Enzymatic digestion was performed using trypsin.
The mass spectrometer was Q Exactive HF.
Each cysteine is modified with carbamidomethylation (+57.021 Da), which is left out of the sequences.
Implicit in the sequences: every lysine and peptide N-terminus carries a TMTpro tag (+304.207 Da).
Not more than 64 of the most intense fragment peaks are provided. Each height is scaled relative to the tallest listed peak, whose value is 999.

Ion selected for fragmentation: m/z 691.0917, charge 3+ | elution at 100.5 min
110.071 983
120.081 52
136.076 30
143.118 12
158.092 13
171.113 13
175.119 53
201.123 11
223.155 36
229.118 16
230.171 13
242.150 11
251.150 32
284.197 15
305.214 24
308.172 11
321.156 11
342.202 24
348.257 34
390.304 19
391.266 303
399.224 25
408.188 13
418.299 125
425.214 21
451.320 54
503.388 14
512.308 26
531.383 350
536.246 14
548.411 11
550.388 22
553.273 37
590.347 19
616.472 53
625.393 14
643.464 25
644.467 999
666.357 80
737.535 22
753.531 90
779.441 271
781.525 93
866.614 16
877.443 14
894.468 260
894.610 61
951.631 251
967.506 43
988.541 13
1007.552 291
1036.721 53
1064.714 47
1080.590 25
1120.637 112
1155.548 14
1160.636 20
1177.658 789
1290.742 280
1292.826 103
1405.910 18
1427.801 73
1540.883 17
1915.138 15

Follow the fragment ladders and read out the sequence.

Neutral mass 2070.253 Da (precursor m/z 691.0917, 3+).

For the y series, read from the C-terminus and start from water plus a proton (19.018):
y1 175.119: +156.101 = R
y3 425.214: +250.095 = possibly S + Y (order not shown)
y4 553.273: +128.059 = Q
y5 666.357: +113.084 = L/I
y6 779.441: +113.084 = L/I
y7 894.468: +115.027 = D
y8 1007.552: +113.084 = L/I
y9 1120.637: +113.085 = L/I
y10 1177.658: +57.021 = G
y11 1290.742: +113.084 = L/I
y12 1427.801: +137.059 = H
y13 1540.883: +113.082 = L/I
Last y ion to whole peptide (MH+): 530.38 = possibly L/I + L/I, after taking off the terminal +304.21

Starting from a proton (1.007), the b series reads from the N-terminus:
b1 418.299: +417.292 = L/I with the terminal +304.21
b2 531.383: +113.084 = L/I
b3 644.467: +113.084 = L/I
b4 781.525: +137.058 = H
b5 894.610: +113.085 = L/I
b6 951.631: +57.021 = G
b7 1064.714: +113.083 = L/I
b9 1292.826: +228.112 = possibly D + L/I, or E + V, or M + P (order not shown)
b10 1405.910: +113.084 = L/I

Reading, N- to C-terminus: LLLHLGLLDLLQ[gap 250.095]R (unresolved stretches are given as masses). Leu and Ile weigh the same, so both are written L.

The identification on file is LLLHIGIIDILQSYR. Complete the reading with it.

SY weighs 250.095, for the gap of 250.095.
Peptide mass: 2070.253 Da (calculated).

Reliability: 0.99
Matched peaks: 175.119 y1, 425.214 y3, 553.273 y4, 666.357 y5, 779.441 y6, 894.468 y7, 1007.552 y8, 1120.637 y9, 1177.658 y10, 1290.742 y11, 1427.801 y12, 1540.883 y13, 418.299 b1, 531.383 b2, 644.467 b3, 781.525 b4, 391.266 b4²⁺, 894.610 b5, 951.631 b6, 1064.714 b7, 1292.826 b9, 1405.910 b10, 158.092 y1-NH3, 321.156 y2-NH3, 408.188 y3-NH3, 536.246 y4-NH3, 877.443 y7-NH3, 1160.636 y10-NH3, 390.304 a1, 503.388 a2, 616.472 a3, 753.531 a4, 866.614 a5, 1036.721 a7, 143.118 IG-CO internal, 171.113 IG internal, 201.123 ID-CO internal, 223.155 LH-CO internal, 229.118 ID internal, 242.150 LQ internal, 251.150 LH internal, 284.197 IGI internal, 308.172 HIG internal, 342.202 IID internal, 399.224 GIID internal, 110.071 imm H, 136.076 imm Y, 305.214 cleaved tag